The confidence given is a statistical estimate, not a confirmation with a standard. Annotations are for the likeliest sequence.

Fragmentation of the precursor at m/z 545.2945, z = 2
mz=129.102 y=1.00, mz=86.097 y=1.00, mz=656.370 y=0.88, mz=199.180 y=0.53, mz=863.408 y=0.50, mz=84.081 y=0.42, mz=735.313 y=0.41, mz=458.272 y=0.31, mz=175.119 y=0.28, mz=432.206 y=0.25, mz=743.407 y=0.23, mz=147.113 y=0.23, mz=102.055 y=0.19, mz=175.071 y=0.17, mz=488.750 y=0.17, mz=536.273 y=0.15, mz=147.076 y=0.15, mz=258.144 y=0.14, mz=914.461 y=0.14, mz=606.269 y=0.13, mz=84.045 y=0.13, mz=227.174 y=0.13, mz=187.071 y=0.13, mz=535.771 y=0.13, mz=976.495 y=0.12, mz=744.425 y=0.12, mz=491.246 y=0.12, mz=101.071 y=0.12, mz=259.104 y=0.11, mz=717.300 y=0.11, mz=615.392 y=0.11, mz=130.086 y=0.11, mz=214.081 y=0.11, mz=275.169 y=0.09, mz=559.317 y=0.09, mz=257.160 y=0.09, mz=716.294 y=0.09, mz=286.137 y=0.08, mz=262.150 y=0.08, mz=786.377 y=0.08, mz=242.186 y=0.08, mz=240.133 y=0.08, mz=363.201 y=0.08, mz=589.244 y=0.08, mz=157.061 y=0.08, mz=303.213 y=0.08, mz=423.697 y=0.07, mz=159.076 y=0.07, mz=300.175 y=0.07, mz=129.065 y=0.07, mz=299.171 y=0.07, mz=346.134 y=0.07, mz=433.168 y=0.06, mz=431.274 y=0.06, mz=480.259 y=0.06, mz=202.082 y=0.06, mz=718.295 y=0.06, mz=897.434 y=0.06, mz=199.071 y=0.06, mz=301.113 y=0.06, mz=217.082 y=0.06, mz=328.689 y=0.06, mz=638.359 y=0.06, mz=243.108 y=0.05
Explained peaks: y1+ (147.113); y2+ (275.169); y4+ (491.246); y5+ (606.269); y6+ (735.313); y7+ (863.408); y7++ (432.206); y8+ (976.495); y8++ (488.750); b2+ (227.174); b5++ (300.175); y1-H2O+ (129.102); y1-NH3+ (130.086); y2-H2O+ (257.160); y2-NH3+ (258.144); y5-NH3+ (589.244); y6-H2O+ (717.300); y6-NH3+ (718.295); y7-NH3++ (423.697); a2+ (199.180); immonium E-H2O (84.045); immonium K-NH3 (84.081); immonium L/I (86.097); immonium Q (101.071); immonium E (102.055)
Proposed peptide: ILKEN[+0.9840]SEQK (prob. 98%)
Mods: deamidation on N5 | Calculated mass: 1088.5714 Da | Neutral mass: 1088.574 Da | Residues the ladder does not order: S6-E7

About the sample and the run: The study's record names Macaca mulatta and Rattus norvegicus. Sample conditions: material: dorsolateral prefrontal cortex; time: 25.3 years of age; age group: aged; extract: heat-stable fraction, total lysate (unenriched). The proteins underwent trypsin digestion. Mass spectrometer: Q Exactive.